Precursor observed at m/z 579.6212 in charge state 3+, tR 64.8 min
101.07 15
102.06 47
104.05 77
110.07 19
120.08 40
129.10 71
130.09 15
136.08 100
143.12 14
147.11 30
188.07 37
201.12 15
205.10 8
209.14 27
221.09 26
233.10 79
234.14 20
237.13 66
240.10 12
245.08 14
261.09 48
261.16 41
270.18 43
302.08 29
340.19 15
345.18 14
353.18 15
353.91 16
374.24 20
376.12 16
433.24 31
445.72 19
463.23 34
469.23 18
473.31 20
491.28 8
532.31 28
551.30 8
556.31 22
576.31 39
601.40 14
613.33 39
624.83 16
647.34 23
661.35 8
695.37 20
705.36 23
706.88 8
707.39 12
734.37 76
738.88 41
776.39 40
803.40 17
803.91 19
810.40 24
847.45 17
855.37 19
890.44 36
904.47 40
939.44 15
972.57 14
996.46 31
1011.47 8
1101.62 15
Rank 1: MEDLM(+15.99)EEEIKVINK (firm)
Calculated monoisotopic mass: 1735.8372 Da
Precursor error: +2.6 ppm
Explained intensity: 35%
Cleavages seen: 11 of 13
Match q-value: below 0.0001
Precursor neutral mass: 1735.842 Da
Residues whose order the peaks leave open: E7-I9
Marked peaks:
  147.11 y1
  261.16 y2
  374.24 y3
  473.31 y4
  601.40 y5
  972.57 y8
  1101.62 y9
  624.83 y10(2+)
  738.88 y12(2+)
  803.40 y13(2+)
  261.09 b2
  376.12 b3
  129.10 y1-H2O
  130.09 y1-NH3
  706.88 y12-CH4SO(2+)
  233.10 a2
  102.06 imm E
  104.05 imm M
  707.39 y12-CH4SO(2+) M+1
  803.91 y13(2+) M+1
Probably co-isolated: HVPEIEQGLSDVAQSK (3+, m/z 579.63): y2 234.14, b2 237.13, y4 433.24, b4 463.23, y5 532.31, b5 576.31, y6 647.34, y7 734.37, y8 847.45, y9 904.47

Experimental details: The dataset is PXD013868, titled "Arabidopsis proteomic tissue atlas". Sample from Arabidopsis thaliana. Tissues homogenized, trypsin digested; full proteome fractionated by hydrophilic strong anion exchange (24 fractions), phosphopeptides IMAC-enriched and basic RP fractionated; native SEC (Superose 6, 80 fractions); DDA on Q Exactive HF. Experimental condition: strain: Columbia-0; genotype: wild type. Proteolysis was carried out with trypsin. These are HCD spectra acquired on Q Exactive HF.